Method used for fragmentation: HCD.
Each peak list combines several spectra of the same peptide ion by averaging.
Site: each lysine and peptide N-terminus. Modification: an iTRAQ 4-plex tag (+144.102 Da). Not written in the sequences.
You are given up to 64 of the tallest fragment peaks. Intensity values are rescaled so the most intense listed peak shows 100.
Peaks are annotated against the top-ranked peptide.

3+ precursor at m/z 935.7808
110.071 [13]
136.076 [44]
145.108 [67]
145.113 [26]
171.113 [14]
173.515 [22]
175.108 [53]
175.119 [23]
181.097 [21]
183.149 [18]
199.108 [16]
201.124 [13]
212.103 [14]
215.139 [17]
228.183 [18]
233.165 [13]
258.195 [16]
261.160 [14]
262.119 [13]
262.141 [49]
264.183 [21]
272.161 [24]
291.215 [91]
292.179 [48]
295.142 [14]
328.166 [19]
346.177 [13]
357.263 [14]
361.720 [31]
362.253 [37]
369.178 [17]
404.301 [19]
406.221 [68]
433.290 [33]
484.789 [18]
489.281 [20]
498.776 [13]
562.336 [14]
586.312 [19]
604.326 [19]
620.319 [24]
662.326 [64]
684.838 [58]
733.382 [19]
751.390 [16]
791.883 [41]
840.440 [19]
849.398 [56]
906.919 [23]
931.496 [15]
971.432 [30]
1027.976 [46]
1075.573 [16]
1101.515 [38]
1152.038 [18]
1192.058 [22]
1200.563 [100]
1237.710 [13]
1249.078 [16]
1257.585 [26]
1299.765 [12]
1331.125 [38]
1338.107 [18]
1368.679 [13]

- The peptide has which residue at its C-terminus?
  Residue: lysine (K).

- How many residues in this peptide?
  The peptide has 21 residues.

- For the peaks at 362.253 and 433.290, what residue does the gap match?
  The spacing of 71.037 matches alanine (A), whose residue mass is 71.037.

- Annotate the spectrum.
  145.108: tag ion; 171.113: int(PT-CO); 181.097: int(PT-H2O); 199.108: int(PT); 212.103: int(NP); 233.165: int(FL-CO); 261.160: int(FL); 264.183: a1; 291.215: y1; 292.179: b1; 328.166: int(PTF-H2O); 346.177: int(PTF); 362.253: y2; 406.221: b2; 433.290: y3; 498.776: y7++; 562.336: y4; 586.312: b4-H2O; 604.326: b4; 620.319: y9++; 684.838: y10++; 733.382: b5-H2O; 751.390: b5; 791.883: y12++; 840.440: y6; 849.398: y13++; 906.919: y14++; 971.432: y15++; 1027.976: y16++; 1101.515: y17++; 1152.038: y18++; 1192.058: y19-NH3++; 1200.563: y19++; 1257.585: y20++; 1368.679: y10

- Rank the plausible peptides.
  FNPTFLEDDVDENERFMEAAK
P(correct): 99%

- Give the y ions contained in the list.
  y1, y2, y3, y4, y6, y7, y9, y10, y12, y13, y14, y15, y16, y17, y18, y19 and y20.